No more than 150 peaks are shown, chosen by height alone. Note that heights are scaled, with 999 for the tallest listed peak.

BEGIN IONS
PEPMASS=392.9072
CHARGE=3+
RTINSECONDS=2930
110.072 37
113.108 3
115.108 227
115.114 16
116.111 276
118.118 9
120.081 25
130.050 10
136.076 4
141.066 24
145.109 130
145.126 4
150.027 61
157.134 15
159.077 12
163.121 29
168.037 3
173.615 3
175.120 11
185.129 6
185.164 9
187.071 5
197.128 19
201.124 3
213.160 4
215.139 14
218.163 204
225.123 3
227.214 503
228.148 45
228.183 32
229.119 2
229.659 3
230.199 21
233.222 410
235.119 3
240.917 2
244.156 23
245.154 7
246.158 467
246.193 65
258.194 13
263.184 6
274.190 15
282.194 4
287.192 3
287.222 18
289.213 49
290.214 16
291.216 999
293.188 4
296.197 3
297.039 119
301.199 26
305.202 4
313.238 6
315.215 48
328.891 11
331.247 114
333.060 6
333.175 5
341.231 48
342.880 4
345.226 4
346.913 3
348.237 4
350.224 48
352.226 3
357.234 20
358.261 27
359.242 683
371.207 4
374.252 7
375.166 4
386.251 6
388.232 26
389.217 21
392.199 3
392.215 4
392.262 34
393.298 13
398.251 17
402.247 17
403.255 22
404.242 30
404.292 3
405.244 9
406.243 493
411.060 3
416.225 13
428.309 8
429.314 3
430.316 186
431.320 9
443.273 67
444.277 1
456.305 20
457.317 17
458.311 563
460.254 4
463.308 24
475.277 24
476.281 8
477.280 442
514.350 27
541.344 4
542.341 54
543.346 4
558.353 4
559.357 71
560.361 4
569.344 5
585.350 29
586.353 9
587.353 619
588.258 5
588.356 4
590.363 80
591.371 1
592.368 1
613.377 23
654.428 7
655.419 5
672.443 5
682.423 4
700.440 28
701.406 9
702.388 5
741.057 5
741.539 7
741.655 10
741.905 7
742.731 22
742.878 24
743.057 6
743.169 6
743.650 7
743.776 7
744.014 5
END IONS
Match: [+144.1021]-TIVELADK[+144.1021]
Estimated probability: 99%
Other possibilities: n/a
Theoretical neutral mass: 1175.7005 Da
Mass error: -0.6 ppm
Intensity explained: 70%
Backbone bonds with an ion: 7 of 7
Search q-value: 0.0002
Protein: YicC family protein (E8M63_01070, A0A1D3E8Y7)
Residues: 135-142
Precursor neutral mass: 1175.700 Da
Order not fixed by the main ion series: none
Peak labels: 115.108: reporter ion; 115.114: reporter ion; 116.111: reporter ion; 145.109: cleaved tag; 157.134: internal-LA-CO; 159.077: internal-AD-CO; 185.129: internal-LA; 185.164: internal-IV-CO; 187.071: internal-AD; 201.124: internal-VE-CO; 213.160: internal-IV; 218.163: a1; 229.119: internal-VE; 246.158: b1; 274.190: y1-NH3; 291.216: y1; 331.247: a2; 341.231: b2-H2O; 359.242: b2; 388.232: y2-H2O; 389.217: y2-NH3; 406.243: y2; 430.316: a3; 431.320: a3 isotope; 458.311: b3; 460.254: y3-NH3; 477.280: y3; 559.357: a4; 560.361: a4 isotope; 569.344: b4-H2O; 587.353: b4; 588.356: b4 isotope; 590.363: y4; 591.371: y4 isotope; 672.443: a5; 682.423: b5-H2O; 700.440: b5

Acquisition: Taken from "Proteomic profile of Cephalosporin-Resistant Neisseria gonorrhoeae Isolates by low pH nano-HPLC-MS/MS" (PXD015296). This sample is of Neisseria gonorrhoeae origin. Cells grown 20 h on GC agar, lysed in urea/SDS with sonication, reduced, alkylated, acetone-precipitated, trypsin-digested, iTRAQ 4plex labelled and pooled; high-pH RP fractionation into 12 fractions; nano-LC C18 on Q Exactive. Sample conditions: material: cells; medium: GC agar; time: 20 h growth; extract: whole-cell lysate, tryptic peptides; itraq channels: reference strain ATCC 49226 (114) and three cephalosporin-resistant clinical isolates (115, 116, 117). The digest was prepared with trypsin. The instrument used was Q Exactive.